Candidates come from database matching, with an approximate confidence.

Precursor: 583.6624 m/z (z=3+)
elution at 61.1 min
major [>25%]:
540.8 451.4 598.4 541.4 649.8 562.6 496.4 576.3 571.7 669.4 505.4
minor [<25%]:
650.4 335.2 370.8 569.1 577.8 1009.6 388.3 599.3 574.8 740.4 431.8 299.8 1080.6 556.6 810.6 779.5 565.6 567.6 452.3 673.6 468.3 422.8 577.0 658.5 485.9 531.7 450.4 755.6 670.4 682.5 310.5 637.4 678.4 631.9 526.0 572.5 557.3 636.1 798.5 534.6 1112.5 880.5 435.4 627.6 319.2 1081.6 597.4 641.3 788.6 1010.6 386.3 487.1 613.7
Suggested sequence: [+304.2071]-YPLTTEAAM[+15.9949]K[+304.2071]
ID confidence: 99%
Modifications: a TMTpro tag on the N-terminus, oxidation on M9 and a TMTpro tag on K10; Chemical formula: C66[13C]14H131N13[15N]4O23S; Calculated monoisotopic mass: 1747.9676 Da; Explained intensity: 65%; Bonds covered: 8 of 9; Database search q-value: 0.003; Protein: IP17216p (RpL23a, A1A6X4); Residues: 192-201
Fragment assignments: 451.4 (y1), 598.4 (y2), 299.8 (y2 2+), 669.4 (y3), 335.2 (y3 2+), 740.4 (y4), 370.8 (y4 2+), 435.4 (y5 2+), 485.9 (y6 2+), 468.3 (b1), 678.4 (b3), 779.5 (b4), 880.5 (b5), 1009.6 (b6), 505.4 (b6 2+), 1080.6 (b7), 540.8 (b7 2+), 576.3 (b8 2+), 649.8 (b9 2+), 431.8 (b5-H2O 2+), 496.4 (b6-H2O 2+), 567.6 (b8-H2O 2+), 650.4 (a3), 577.8 (p-H2O 3+), 452.3 (y1 isotope), 599.3 (y2 isotope), 670.4 (y3 isotope), 1010.6 (b6 isotope), 1081.6 (b7 isotope)

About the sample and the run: The sample was obtained from Drosophila melanogaster. Streptavidin pull-down of biotinylated proteins from larval brains, on-bead LysC/trypsin digestion, TMTpro labelling, high-pH reversed-phase fractionation; nanoLC C18 on Orbitrap Fusion Lumos, data-dependent SPS-MS3 reporter quantitation. Experimental condition: material: larval brain; extract: streptavidin pull-down of biotinylated proteins. Cleaved with trypsin. Measured on Orbitrap Fusion Lumos (CID). Fragment tolerance: 0.5 m/z.